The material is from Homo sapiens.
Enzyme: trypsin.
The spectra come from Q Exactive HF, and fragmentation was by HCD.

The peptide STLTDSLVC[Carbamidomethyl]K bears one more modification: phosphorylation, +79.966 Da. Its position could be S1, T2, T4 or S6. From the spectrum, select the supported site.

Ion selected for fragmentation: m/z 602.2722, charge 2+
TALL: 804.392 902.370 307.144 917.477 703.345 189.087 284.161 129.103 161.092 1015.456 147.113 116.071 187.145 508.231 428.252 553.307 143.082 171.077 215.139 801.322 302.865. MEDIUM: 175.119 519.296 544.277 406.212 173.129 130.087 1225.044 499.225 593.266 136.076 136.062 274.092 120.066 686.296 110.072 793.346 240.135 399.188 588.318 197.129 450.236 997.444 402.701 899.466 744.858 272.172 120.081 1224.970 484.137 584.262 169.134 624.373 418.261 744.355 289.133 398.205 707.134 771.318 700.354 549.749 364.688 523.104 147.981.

The location is S6: STLTDS[Phospho]LVC[Carbamidomethyl]K. y5 at 686.296 and y6 at 801.322: consistent with S6, not with T4. S6, not T2, is consistent with b2 at 189.087, y7 at 902.370 and y8 at 1015.456. The ions b2 at 189.087, y7 at 902.370 and y8 at 1015.456 fit S6 and not S1.

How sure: 99%
Peak assignments: [(129.103, "y1-H2O"), (130.087, "y1-NH3"), (147.113, "y1"), (161.092, "a2"), (171.077, "b2-H2O"), (187.145, "int. TL-CO"), (189.087, "b2"), (197.129, "int. TL-H2O"), (215.139, "int. TL"), (284.161, "b3-H2O"), (289.133, "y2-H2O"), (307.144, "y2"), (402.701, "y7-H3PO4++"), (406.212, "y3"), (499.225, "y8-H2O++"), (508.231, "y8++"), (519.296, "y4"), (549.749, "y9-H2O++"), (588.318, "y5-H3PO4"), (593.266, "prec-H2O++"), (686.296, "y5"), (700.354, "b7-H3PO4"), (703.345, "y6-H3PO4"), (801.322, "y6"), (804.392, "y7-H3PO4"), (902.370, "y7"), (917.477, "y8-H3PO4"), (997.444, "y8-H2O"), (1015.456, "y8")]